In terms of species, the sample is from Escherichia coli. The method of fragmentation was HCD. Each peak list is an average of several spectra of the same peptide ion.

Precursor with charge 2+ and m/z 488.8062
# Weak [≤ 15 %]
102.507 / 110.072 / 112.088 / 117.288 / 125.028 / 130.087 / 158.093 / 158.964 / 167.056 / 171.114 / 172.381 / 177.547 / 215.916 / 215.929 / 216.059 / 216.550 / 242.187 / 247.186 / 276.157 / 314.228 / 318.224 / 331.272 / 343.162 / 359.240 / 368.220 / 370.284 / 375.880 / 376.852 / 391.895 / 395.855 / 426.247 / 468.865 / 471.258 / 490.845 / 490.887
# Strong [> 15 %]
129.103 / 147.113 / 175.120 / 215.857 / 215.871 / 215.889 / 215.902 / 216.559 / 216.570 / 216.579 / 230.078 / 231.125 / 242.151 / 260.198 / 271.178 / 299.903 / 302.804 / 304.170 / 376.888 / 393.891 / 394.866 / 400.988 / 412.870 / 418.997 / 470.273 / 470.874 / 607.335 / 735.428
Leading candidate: IKKHPTPR [0.45] / IKKHPPTR [0.25] / other [0.30]
Assignments, assuming the first:
470.273  y4
175.120  y1
735.428  y6
607.335  y5
304.170  y5^2
242.187  b2
368.220  y6^2
112.088  Imm-R-17
110.072  Imm-H
158.093  y1-17
370.284  b3